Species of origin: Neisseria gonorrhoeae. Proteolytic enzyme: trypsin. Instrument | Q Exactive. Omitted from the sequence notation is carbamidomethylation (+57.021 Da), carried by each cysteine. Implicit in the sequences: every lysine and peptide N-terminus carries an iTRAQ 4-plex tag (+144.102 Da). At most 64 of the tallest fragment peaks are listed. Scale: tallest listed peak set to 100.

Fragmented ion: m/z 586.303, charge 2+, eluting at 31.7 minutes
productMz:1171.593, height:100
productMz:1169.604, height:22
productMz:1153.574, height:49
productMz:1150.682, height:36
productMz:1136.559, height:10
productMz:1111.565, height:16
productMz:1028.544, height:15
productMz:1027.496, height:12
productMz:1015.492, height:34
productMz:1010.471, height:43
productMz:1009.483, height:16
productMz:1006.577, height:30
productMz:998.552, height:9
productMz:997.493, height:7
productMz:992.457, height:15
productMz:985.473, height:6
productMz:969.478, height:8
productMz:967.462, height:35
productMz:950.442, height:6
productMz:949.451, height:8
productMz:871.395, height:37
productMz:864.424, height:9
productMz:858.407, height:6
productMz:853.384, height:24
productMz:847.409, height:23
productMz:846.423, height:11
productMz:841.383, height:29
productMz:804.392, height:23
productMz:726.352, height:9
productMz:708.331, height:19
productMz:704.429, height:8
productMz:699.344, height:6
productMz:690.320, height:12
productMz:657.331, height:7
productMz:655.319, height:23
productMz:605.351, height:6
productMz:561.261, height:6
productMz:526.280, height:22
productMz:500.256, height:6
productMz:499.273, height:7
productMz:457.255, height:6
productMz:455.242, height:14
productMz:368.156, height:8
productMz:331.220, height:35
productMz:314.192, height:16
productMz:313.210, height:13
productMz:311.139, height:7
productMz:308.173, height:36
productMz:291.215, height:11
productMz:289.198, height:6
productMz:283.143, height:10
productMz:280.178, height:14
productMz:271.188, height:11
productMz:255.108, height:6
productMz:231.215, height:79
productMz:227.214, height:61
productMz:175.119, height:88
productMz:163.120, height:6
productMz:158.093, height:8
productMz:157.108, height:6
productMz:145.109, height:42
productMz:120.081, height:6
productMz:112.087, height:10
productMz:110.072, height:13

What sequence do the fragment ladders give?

Since the precursor at m/z 586.303 has charge 2+, its neutral mass is 1170.591 Da.

y series read C-terminus first; origin at water plus a proton (19.018):
y1 175.119: +156.101 = R
y2 331.220: +156.101 = R
y? 864.424: +533.204 = residues not identified by this step
From the final y ion to the full peptide (MH+): 307.17 = Y with the terminal +144.10

b ions: N-terminus first, starting mass one proton (1.007):
b1 308.173: +307.166 = Y with the terminal +144.10
b2 455.242: +147.069 = F
b3 526.280: +71.038 = A
b4 655.319: +129.039 = E
b5 726.352: +71.033 = A
b6 841.383: +115.031 = D
b7 997.493: +156.110 = R
From the end of the b ladder to the whole peptide (MH+, less water): 156.10 = R

Record: peptide YFAEADRR, matched; mass 1170.590 Da, calculated.

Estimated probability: 0.99
Assigned peaks:
112.087,imm. R-NH3
120.081,imm. F
145.109,whole tag
157.108,y1-H2O+
158.093,y1-NH3+
175.119,y1+
280.178,a1+
308.173,b1+
313.210,y2-H2O+
314.192,y2-NH3+
331.220,y2+
455.242,b2+
499.273,y4-H2O+
500.256,y4-NH3+
526.280,b3+
655.319,b4+
699.344,y6-H2O+
726.352,b5+
841.383,b6+
846.423,y7-H2O+
847.409,y7-NH3+
864.424,y7+
997.493,b7+
1171.593,precursor+